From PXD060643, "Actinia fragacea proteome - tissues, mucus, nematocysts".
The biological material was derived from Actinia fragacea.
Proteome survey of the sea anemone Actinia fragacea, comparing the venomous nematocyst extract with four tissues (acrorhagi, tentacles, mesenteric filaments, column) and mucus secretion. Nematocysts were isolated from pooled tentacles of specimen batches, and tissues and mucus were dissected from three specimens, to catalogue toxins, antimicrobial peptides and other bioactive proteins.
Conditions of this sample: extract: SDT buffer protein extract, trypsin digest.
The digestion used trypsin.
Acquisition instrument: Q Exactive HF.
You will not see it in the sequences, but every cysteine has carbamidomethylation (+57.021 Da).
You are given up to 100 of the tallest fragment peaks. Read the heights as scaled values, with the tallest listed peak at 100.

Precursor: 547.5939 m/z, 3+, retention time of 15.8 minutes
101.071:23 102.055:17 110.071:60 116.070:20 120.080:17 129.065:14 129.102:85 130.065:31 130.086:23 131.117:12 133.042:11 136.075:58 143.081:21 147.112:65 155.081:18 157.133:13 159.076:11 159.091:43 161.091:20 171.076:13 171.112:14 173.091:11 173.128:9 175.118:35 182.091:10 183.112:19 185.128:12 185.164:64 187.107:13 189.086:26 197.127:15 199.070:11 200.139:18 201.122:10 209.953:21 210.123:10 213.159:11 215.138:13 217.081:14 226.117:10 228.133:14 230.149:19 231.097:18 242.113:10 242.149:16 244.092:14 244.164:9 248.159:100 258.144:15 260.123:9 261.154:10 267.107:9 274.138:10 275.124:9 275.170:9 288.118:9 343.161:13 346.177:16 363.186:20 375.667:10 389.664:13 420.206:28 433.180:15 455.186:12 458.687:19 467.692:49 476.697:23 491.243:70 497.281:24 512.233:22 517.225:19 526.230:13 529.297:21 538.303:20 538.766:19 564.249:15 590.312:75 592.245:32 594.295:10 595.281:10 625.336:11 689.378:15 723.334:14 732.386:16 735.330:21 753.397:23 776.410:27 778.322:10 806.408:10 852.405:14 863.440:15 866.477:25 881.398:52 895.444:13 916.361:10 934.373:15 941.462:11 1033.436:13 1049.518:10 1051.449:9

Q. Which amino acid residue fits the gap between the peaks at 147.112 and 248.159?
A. For a gap of 101.047, the match is threonine (T), with residue mass 101.048.

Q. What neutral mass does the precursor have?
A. 1639.760 Da, i.e. (m/z − 1.00728) × 3.

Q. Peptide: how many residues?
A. The peptide has 15 residues.

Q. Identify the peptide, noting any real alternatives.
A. STEHHWSSVVAGDTK
Probability: 0.99
Could also be: none in contention

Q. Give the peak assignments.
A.
  101.07 int. AG-CO
  102.06 imm E
  110.07 imm H
  116.07 y2-NH3²⁺
  129.07 int. AG
  129.10 y1-H2O
  130.09 y1-NH3
  147.11 y1
  159.09 imm W
  161.09 a2
  171.08 b2-H2O
  171.11 int. VA
  173.09 y3-H2O²⁺
  187.11 int. SV
  189.09 b2
  199.07 int. DT-H2O
  217.08 int. DT
  228.13 int. VAG
  230.15 y2-H2O
  231.10 int. TE
  244.09 int. AGD
  248.16 y2
  267.11 int. EH
  274.14 int. SSV
  275.12 int. HH
  343.16 int. VAGD
  363.19 y3
  389.66 b6²⁺
  420.21 y4
  433.18 b7²⁺
  455.19 b4
  467.69 b8-H2O²⁺
  476.70 b8²⁺
  491.24 y5
  517.23 b9-H2O²⁺
  526.23 b9²⁺
  564.25 a5
  590.31 y6
  592.25 b5
  689.38 y7
  776.41 y8
  778.32 b6
  863.44 y9
  934.37 b8-H2O
  1033.44 b9-H2O
  1049.52 y10
  1051.45 b9

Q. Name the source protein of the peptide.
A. NudC domain-containing protein 1 (LOC116296445, A0A6P8I5Q9, Actinia tenebrosa), residues 371 to 385.

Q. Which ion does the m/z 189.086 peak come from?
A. What appears at m/z 189.086 is b2, namely the first 2 residues (ST), charge 1+.